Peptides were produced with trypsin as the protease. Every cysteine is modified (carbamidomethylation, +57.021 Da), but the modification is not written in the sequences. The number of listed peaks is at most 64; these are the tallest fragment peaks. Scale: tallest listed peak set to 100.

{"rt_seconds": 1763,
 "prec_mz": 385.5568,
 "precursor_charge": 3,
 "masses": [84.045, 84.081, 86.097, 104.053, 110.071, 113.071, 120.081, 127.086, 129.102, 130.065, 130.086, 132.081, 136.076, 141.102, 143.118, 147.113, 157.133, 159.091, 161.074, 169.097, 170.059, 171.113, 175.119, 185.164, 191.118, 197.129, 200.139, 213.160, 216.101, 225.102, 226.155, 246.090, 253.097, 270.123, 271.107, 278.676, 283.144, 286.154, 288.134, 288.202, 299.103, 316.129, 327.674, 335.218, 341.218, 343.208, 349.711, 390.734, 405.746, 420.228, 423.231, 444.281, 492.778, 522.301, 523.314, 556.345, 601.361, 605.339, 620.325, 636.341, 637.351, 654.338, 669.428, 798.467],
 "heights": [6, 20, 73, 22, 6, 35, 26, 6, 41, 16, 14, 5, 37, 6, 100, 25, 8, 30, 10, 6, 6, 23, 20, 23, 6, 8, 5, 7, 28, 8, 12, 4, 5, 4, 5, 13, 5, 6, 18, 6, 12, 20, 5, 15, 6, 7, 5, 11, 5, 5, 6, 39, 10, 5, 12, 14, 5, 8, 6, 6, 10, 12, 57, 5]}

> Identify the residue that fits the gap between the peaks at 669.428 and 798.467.
Difference 129.039, in line with glutamate (E) (residue mass 129.043).

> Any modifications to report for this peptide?
No modification to report.

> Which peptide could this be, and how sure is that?
1. AVWEPKPSLK: very strong

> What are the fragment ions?
immonium E-H2O 84.05, immonium K-NH3 84.08, immonium L/I 86.10, y1-H2O 129.10, y1-NH3 130.09, a2 143.12, y1 147.11, immonium W 159.09, b2 171.11, internal-PK 226.16, internal-VW 286.15, internal-WE-CO 288.13, internal-WE 316.13, y6^2 335.22, y7-H2O^2 390.73, y4 444.28, y8^2 492.78, y6 669.43, y7 798.47

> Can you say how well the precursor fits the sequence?
By calculation the m/z is 385.5571, which means an error of -0.8 ppm.